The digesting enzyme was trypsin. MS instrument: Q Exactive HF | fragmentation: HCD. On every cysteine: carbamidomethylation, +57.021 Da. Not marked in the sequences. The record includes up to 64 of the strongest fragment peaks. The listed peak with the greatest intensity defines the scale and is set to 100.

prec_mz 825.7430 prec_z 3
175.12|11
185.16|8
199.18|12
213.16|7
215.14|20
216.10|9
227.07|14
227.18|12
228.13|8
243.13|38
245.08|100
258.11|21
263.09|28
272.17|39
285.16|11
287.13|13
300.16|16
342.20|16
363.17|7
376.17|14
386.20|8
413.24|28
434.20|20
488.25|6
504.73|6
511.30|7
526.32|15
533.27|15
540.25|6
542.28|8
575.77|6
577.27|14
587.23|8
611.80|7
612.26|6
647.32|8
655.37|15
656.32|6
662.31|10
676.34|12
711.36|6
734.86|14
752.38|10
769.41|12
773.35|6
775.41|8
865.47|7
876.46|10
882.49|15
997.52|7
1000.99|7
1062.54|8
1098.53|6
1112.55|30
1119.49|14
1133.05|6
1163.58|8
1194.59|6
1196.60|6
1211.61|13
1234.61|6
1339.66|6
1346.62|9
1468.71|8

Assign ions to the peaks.
263.09 is y2 +ED; 376.17 is y3 +I; 227.18 is b2 +LL; 342.20 is b3 +D; 413.24 is b4 +A; 526.32 is b5 +L; 655.37 is b6 +E; 769.41 is b7 +N; 882.49 is b8 +L; 997.52 is b9 +D; 1112.55 is b10 +D; 1211.61 is b11 +V; 1339.66 is b12 +Q; 1468.71 is b13 +E; 245.08 is y2-H2O; 752.38 is b7-NH3; 865.47 is b8-NH3; 1194.59 is b11-NH3; 199.18 is a2; 185.16 is int VI-CO; 213.16 is int VI; 215.14 is int LE-CO; 216.10 is int TN; 228.13 is int NL; 243.13 is int LE; 258.11 is int QE; 285.16 is int NAV; 287.13 is int TNA; 300.16 is int LDA; 363.17 is int FTN; 386.20 is int TNAV; 434.20 is int FTNA

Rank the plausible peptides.
* LLDALENLDDVQEVFTNAVIED (99%)

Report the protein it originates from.
Probable transcriptional regulatory protein H16_A0916 (H16_A0916, Q0KD59), residues 220 to 241.

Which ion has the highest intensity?
Identity of m/z 245.08: y2-H2O - the last 2 residues (ED), charge 1+ after loss of water.